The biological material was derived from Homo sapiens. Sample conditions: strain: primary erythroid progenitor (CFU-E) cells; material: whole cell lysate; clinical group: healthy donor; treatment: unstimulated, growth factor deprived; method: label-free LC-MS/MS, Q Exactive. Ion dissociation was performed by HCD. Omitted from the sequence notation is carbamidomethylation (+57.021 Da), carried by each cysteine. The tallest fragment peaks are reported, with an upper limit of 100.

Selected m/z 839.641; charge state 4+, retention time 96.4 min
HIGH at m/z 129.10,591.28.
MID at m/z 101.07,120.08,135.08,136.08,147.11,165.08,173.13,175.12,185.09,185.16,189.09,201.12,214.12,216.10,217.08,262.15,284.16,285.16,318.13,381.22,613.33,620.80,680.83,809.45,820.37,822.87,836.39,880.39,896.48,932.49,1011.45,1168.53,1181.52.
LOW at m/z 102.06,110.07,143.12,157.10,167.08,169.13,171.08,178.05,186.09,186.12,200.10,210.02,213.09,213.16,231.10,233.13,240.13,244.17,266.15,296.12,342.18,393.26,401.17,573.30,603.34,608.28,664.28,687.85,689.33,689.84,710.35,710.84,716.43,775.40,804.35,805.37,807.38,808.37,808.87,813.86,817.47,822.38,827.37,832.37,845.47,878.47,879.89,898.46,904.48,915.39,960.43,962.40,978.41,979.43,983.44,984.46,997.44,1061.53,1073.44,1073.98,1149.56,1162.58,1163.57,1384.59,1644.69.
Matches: {"KADVQAPVSPSETSQAN[Deamidated]PYSEGQFLDEHHSV": "40%", "KADVQAPVSPSETSQ[Deamidated]ANPYSEGQFLDEHHSV": "25%", "KADVQAPVSPSETSQANPYSEGQFLDEHHSV via the M+1 peak": "25%"}
Protein: Telomere-associated protein RIF1 (RIF1, Q5UIP0) | Residues: 1764-1794 | Protein's organism: Homo sapiens | Precursor neutral mass: 3354.535 Da
Assignments for the first candidate: 101.07 imm. Q, 102.06 imm. E, 110.07 imm. H, 120.08 imm. F, 136.08 imm. Y, 266.15 int PVS-H2O, 284.16 int PVS, 318.13 int SET, 342.18 y3, 401.17 int SPSE, 608.28 y5, 613.33 b6, 809.45 b8, 813.86 y14-H2O(2+), 822.87 y14(2+), 836.39 y7, 878.47 b9-H2O, 880.39 y15(2+), 896.48 b9, 1073.98 y19(2+), 1168.53 y10, 1384.59 y12